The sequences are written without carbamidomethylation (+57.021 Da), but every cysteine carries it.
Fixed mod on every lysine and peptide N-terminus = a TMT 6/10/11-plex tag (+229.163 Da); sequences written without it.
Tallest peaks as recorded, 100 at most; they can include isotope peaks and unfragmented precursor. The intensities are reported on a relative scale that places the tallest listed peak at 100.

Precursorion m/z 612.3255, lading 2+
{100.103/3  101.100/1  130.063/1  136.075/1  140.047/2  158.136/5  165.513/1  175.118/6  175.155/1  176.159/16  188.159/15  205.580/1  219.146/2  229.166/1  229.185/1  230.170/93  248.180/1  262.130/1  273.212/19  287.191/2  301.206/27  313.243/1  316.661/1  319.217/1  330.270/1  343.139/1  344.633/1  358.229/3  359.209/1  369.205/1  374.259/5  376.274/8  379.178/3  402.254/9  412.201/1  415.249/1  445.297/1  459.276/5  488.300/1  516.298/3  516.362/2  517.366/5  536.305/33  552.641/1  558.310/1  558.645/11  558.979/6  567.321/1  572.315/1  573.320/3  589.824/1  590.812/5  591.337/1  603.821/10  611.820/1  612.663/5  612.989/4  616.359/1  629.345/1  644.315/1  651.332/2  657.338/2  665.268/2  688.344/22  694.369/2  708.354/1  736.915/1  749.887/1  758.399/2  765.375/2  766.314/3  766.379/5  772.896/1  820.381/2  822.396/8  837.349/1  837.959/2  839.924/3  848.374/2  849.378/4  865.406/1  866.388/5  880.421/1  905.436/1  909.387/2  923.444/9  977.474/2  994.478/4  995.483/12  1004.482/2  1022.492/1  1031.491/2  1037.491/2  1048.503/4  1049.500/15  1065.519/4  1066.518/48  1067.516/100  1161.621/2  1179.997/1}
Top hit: ATGGGDCK (prob. 99%)
Formula: C44[13C]8H88N12[15N]2O17S; Calculated monoisotopic mass: 1222.6382 Da; Precursor error: -1.4 ppm; Explained intensity: 40%; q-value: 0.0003; Measured neutral mass: 1222.636 Da; Residues whose order the peaks leave open: none
Fragment assignments: y1 (376.274), y2 (536.305), y3 (651.332), y4 (708.354), y5 (765.375), y6 (822.396), y7 (923.444), b1 (301.206), b2 (402.254), b3 (459.276), b4 (516.298), b5 (573.320), b6 (688.344), b7 (848.374), y7-18 (905.436), a1 (273.212), a2 (374.259), a4 (488.300), a7 (820.381), cleaved tag (230.170)

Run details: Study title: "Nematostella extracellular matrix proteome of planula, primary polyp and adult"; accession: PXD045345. The origin of the sample is Nematostella vectensis. Sample details: material: decellularized mesoglea (extracellular matrix). The enzyme used for digestion was trypsin. Note that the instrument was Q Exactive.